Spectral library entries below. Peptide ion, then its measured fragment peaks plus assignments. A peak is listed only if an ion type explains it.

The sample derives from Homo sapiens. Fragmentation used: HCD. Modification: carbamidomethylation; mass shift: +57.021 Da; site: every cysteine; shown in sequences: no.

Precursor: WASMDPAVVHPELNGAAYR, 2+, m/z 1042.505
136.076 2 Imm-Y
141.102 5 PA-CO internal
159.091 6 Imm-W
169.097 13 PA internal
175.119 4 y1
227.103 3 PE internal
230.129 8 a2
235.120 4 HP internal
237.135 6 VH internal
258.124 8 b2
268.165 19 PAV internal
284.124 4 DPA internal
327.143 3 b3-H2O
334.106 5 SMD internal
345.155 8 b3
367.234 8 PAVV internal
383.194 3 DPAV internal
405.143 4 ASMD internal
409.217 2 y3
504.293 13 PAVVH internal
537.277 6 y5
564.282 4 y10²⁺
573.211 4 b5-H2O
591.223 6 b5
634.295 2 y6-NH3
651.319 5 y6
747.397 23 y14²⁺
747.898 24 y14²⁺+i
764.404 13 y7
858.381 5 b8
893.448 6 y8
957.449 4 b9
972.482 2 y9-H2O
973.469 5 y9-NH3
990.500 100 y9
1066.515 2 a10
1094.511 7 b10
1109.546 4 y10-H2O
1110.541 4 y10-NH3
1127.560 46 y10
1226.628 29 y11
1325.692 6 y12
1396.743 3 y13
1397.737 3 y13+i
1493.783 18 y14
Probability correct: 0.99

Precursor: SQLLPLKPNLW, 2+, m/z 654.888
159.092 2 Imm-W
183.149 4 LP-CO internal
199.071 7 b2-NH3
199.181 2 LL-CO internal
205.097 4 y1
211.144 8 LP internal
212.103 11 PN internal
216.098 100 b2
227.176 2 LL internal
312.155 3 b3-NH3
318.181 2 y2
325.187 11 PNL internal
329.182 66 b3
339.239 10 PLK internal
442.267 2 b4
529.277 25 y4
657.370 3 y5
663.419 12 PLKPNL internal
867.505 30 y7
980.599 4 y8
Probability correct: 0.99

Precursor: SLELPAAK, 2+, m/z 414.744
129.103 9 y1-H2O
130.087 3 y1-NH3
141.103 2 PA-CO internal
147.113 5 y1
169.097 6 PA internal
173.129 100 a2
200.140 2 y2-H2O
201.124 21 b2
215.140 5 LE-CO internal
218.151 10 y2
240.135 10 PAA internal
243.134 5 LE internal
289.188 4 y3
322.177 3 ELP-H2O internal
330.166 5 b3
340.187 1 ELP internal
353.219 2 LPAA internal
368.230 3 y4-H2O
386.241 57 y4
411.224 2 ELPA internal
499.325 17 y5
610.358 10 y6-H2O
628.368 49 y6
Probability correct: 0.99

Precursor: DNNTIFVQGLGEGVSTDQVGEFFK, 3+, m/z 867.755
120.081 13 Imm-F
129.102 12 y1-H2O
147.113 13 y1
187.071 18 GE internal
216.097 4 NT internal
228.133 6 VQ internal
230.076 17 b2
244.093 23 DQ internal
294.180 18 y2
299.170 4 QGL internal
334.139 4 GEF internal
343.161 11 DQV internal
344.120 4 b3
427.155 46 b4-H2O
441.248 24 y3
445.166 29 b4
540.242 37 b5-H2O
541.235 13 b5-NH3
558.255 13 b5
627.314 44 y5
687.315 4 b6-H2O
688.300 12 b6-NH3
705.320 6 b6
726.386 25 y6
787.361 15 b7-NH3
804.381 12 b7
837.405 6 y7-NH3
854.439 16 y7
890.428 6 y17-H2O²⁺
969.471 22 y8
971.468 7 b9-H2O
989.471 6 b9
1070.522 33 y9
1085.517 6 b10-NH3
1157.545 100 y10
1256.615 12 y11
1313.631 23 y12
1499.696 20 y14
1669.812 5 y16
Probability correct: 0.99

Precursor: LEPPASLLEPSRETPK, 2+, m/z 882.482
129.102 3 y1-H2O
147.113 1 y1
185.092 2 PS internal
215.139 3 a2
243.134 3 b2
244.165 4 y2
266.151 3 PPA internal
353.184 1 PPAS internal
466.263 1 PPASL internal
579.352 2 PPASLL internal
708.391 4 b7
712.891 4 y13²⁺
761.417 100 y14²⁺
814.439 9 y7
873.971 1 precursor-NH3²⁺
943.484 5 y8
1056.567 5 y9
1256.679 4 y11
1327.719 2 y12
1424.772 5 y13
1521.837 5 y14
Probability correct: 0.99